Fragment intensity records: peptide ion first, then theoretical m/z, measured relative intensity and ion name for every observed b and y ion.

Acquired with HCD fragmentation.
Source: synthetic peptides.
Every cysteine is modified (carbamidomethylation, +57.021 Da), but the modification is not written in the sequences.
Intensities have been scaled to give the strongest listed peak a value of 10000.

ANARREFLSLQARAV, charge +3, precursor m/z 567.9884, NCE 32
118.086   1819 "y1+"
186.087   1364 "b2+"
189.123   1819 "y2+"
285.167   2273 "b5++"
329.206   455 "y6++"
345.224   909 "y3+"
349.688   5457 "b6++"
413.226   455 "b4+"
416.262   4091 "y4+"
423.222   1364 "b7++"
479.764   1819 "b8++"
523.281   3183 "b9++"
544.320   10000 "y5+"
579.823   4091 "b10++"
643.852   6820 "b11++"
645.370   1364 "y11++"
657.404   4546 "y6+"
679.370   1819 "b12++"
744.436   9546 "y7+"
857.520   2273 "y8+"
1004.589   1819 "y9+"

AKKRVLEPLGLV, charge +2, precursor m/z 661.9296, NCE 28
118.086   200 "y1+"
200.139   300 "b2+"
231.170   500 "y2+"
288.192   200 "y3+"
413.269   300 "b7++"
461.795   500 "b8++"
484.335   100 "b4+"
498.329   1801 "y5+"
518.337   2400 "b9++"
546.848   3401 "b10++"
583.404   100 "b5+"
603.390   10000 "b11++"
627.371   200 "y6+"
696.488   700 "b6+"
825.531   3101 "b7+"
995.625   500 "y9+"
1035.667   1000 "b9+"
1092.689   1600 "b10+"
1123.720   300 "y10+"
1205.773   300 "b11+"

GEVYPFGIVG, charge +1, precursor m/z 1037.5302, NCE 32
175.108   1400 "y2+"
187.071   5200 "b2+"
286.140   10000 "b3+"
345.213   400 "y4+"
449.203   1100 "b4+"
492.282   500 "y5+"
546.256   700 "b5+"
589.334   7998 "y6+"
693.324   500 "b6+"
750.346   1600 "b7+"
752.398   2200 "y7+"
863.430   1700 "b8+"

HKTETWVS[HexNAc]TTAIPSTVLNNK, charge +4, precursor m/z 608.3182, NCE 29
147.113   100 "y1+"
375.199   400 "y3+"
392.193   200 "b6++"
436.745   3000 "y8++"
441.727   400 "b7++"
488.283   900 "y4+"
493.287   500 "y9++"
586.783   300 "b8++"
587.351   200 "y5+"
688.399   600 "y6+"
775.431   800 "y7+"
872.484   10000 "y8+"
882.447   800 "b7+"
985.568   1100 "y9+"
1056.605   900 "y10+"
1157.652   500 "y11+"

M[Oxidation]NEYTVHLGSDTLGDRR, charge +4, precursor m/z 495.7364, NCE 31
166.114   2900 "y2++"
175.119   1000 "y1+"
262.086   1000 "b2+"
308.680   200 "y5++"
331.220   1899 "y2+"
359.204   5298 "y6++"
391.128   600 "b3+"
409.546   6299 "y11+++"
416.717   300 "y7++"
442.569   1400 "y12+++"
446.187   300 "b7++"
460.233   900 "y8++"
476.251   3101 "y13+++"
488.744   9302 "y9++"
503.268   400 "y4+"
530.606   3101 "y14+++"
545.286   10000 "y10++"
573.620   400 "y15+++"
611.634   300 "y16+++"
613.815   6899 "y11++"
663.350   2400 "y12++"
713.873   2600 "y13++"
717.400   400 "y6+"
754.308   200 "b6+"
795.405   900 "y14++"

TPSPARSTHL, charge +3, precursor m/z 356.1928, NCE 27
132.102   1000 "y1+"
199.108   800 "b2+"
269.161   1000 "y2+"
342.693   400 "y6++"
370.208   200 "y3+"
391.219   9702 "y7++"
434.735   10000 "y8++"
457.241   200 "y4+"
468.238   200 "b9++"
483.262   3401 "y9++"
613.342   200 "y5+"
684.379   900 "y6+"
697.363   500 "b7+"
781.432   5298 "y7+"
798.410   200 "b8+"
868.464   2100 "y8+"

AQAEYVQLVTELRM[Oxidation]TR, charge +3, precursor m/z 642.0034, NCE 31
136.074   400 "immonium Y"
175.119   200 "y1+"
200.103   3401 "b2+"
271.140   1000 "b3+"
400.183   300 "b4+"
461.742   100 "y7++"
511.277   300 "y8++"
567.819   500 "y9++"
631.848   1400 "y10++"
681.382   2100 "y11++"
762.914   3101 "y12++"
827.435   3000 "y13++"
862.954   10000 "y14++"